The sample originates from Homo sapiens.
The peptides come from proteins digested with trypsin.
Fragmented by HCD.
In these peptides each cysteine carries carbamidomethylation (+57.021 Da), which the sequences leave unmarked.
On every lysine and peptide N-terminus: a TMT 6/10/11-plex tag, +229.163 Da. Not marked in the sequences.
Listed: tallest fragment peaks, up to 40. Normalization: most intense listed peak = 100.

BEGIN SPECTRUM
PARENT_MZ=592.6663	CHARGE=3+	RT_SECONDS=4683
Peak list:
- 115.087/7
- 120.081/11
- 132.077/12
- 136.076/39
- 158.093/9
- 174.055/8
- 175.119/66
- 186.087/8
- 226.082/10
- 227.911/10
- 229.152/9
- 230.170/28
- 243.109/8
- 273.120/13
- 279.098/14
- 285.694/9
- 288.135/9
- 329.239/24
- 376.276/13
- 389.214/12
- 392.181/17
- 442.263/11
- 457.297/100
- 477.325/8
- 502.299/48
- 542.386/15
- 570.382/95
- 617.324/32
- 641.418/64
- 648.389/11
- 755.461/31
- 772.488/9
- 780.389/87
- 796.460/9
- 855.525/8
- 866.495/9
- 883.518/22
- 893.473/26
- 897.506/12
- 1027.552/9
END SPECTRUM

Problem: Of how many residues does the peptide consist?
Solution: The peptide has 13 residues.

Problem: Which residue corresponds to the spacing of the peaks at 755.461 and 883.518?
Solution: The separation is 128.057, consistent with glutamine (Q) at residue mass 128.059.

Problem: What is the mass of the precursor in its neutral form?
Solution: 1774.977 Da, obtained as 3 × (m/z − 1.00728).

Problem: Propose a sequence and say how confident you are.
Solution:
#1 VQLANQIYDLVDR, probability 99%

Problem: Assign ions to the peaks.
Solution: [(136.076, "imm. Y"), (158.093, "y1-NH3+"), (175.119, "y1+"), (186.087, "int. AN"), (230.170, "whole tag"), (243.109, "int. NQ"), (273.120, "y2-NH3+"), (279.098, "int. YD"), (329.239, "b1+"), (389.214, "y3+"), (392.181, "int. IYD"), (457.297, "b2+"), (502.299, "y4+"), (542.386, "a3+"), (570.382, "b3+"), (617.324, "y5+"), (641.418, "b4+"), (755.461, "b5+"), (780.389, "y6+"), (855.525, "a6+"), (866.495, "b6-NH3+"), (883.518, "b6+"), (893.473, "y7+")]

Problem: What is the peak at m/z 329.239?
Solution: That's b1+ at m/z 329.239, in other words the first residue (V), charge 1+.

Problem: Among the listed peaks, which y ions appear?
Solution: y1, y3, y4, y5, y6 and y7.

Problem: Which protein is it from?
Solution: Inhibitor of growth protein 3 (ING3, Q9NXR8), residues 80 to 92.

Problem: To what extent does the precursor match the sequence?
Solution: m/z (calc) = 592.6666; error = -0.5 ppm.